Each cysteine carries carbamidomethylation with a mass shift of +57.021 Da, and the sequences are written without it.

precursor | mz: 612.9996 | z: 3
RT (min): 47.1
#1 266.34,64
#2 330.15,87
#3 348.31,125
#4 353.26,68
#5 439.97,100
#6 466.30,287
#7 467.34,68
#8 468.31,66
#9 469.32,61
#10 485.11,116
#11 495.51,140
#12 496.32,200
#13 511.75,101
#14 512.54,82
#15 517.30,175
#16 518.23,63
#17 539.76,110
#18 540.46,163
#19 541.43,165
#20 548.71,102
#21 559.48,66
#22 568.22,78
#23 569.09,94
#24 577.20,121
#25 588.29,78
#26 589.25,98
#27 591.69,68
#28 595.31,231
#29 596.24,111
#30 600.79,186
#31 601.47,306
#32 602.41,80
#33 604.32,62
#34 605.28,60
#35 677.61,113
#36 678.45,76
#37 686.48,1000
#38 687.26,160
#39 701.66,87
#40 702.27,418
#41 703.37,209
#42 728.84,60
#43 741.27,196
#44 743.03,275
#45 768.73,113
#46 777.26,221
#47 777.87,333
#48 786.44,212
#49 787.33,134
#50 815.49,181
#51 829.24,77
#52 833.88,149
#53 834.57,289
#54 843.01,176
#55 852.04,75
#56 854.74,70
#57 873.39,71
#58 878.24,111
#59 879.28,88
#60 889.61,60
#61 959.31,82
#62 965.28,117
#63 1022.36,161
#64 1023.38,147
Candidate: R[Label:13C(6)]APSVANIGSHCDLSLK[Label:13C(6)]
Est. probability: 99%
Modified residues: a heavy SILAC label on R1 and a heavy SILAC label on K17; Formula: C64[13C]12H129N25O25S; Monoisotopic mass: 1835.9715 Da; Precursor error: +3.0 ppm; Intensity explained: 51%; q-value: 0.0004; Protein match: Filamin-A (Flna, Q8BTM8); Residues: 2149-2165; Measured neutral mass: 1835.977 Da; Order taken from the database: R1-V5, C12-D13
What each peak is: 686.48 b13 2+; 702.27 b7; 777.87 b15-NH3 2+ or b15-H2O 2+; 466.30 y4; 743.03 b14 2+; 786.44 b15 2+; 703.37 b7 M+1; 741.27 y6; 815.49 b8; 843.01 b16 2+; 517.30 b5; 1022.36 y9; 833.88 b16-H2O 2+; 965.28 y8; 878.24 y7; 539.76 b11-H2O 2+; 548.71 b11 2+; 511.75 y9 2+; 959.31 b10; 588.29 b6; 568.22 y10 2+; 353.26 y3; 467.34 y4 M+1; 266.34 y2; 518.23 b5 M+1

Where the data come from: The sample was prepared from Mus musculus. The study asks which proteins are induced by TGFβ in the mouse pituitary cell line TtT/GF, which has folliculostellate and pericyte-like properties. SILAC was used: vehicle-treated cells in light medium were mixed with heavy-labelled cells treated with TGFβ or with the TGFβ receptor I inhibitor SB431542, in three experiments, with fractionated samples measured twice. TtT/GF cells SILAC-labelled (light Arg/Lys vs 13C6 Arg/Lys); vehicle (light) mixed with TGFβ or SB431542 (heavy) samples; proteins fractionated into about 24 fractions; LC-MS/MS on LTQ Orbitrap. The sample: strain: TtT/GF; material: cultured cells; silac mix: vehicle (light) and SB431542 TGFβ receptor I inhibitor (heavy); fraction: fraction 21. Cleaved with trypsin. Measurements were performed with LTQ Orbitrap as the instrument. Fragment m/z values are accurate only to about 0.5.